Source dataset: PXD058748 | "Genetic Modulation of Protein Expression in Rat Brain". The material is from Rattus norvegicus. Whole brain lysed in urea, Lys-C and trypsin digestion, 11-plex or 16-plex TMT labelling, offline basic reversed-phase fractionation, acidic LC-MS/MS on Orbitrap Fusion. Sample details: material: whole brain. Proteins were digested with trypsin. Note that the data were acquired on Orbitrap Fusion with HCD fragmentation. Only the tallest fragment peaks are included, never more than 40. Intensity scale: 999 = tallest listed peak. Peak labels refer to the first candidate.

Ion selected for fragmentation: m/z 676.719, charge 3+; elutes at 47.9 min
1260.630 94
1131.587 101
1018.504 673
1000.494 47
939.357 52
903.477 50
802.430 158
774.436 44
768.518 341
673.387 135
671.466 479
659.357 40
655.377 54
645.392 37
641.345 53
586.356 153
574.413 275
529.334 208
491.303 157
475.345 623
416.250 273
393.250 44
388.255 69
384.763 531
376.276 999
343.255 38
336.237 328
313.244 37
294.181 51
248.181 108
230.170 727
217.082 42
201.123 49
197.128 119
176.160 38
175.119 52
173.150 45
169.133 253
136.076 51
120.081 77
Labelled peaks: 376.276 (y1); 475.345 (y2); 574.413 (y3); 671.466 (y4); 336.237 (y4^2); 768.518 (y5); 384.763 (y5^2); 416.250 (b1); 529.334 (b2); 586.356 (b3); 673.387 (b4); 802.430 (b5); 903.477 (b6); 1018.504 (b7); 1131.587 (b8); 1260.630 (b9); 655.377 (b4-18); 1000.494 (b7-18); 388.255 (a1); 645.392 (a4); 774.436 (a5); 169.133 (internal PV-28); 197.128 (internal PV); 217.082 (internal SE); 294.181 (internal PPV); 393.250 (internal PPVV); 230.170 (tag ion)
Candidate: [TMT6plex]-WIGSETDLEPPVVK[TMT6plex] - high
Theoretical neutral mass: 2027.1345 Da
Matched intensity: 90%
Backbone bonds with an ion: 13 of 13
Observed mass: 2027.135 Da
Residues the ladder does not order: none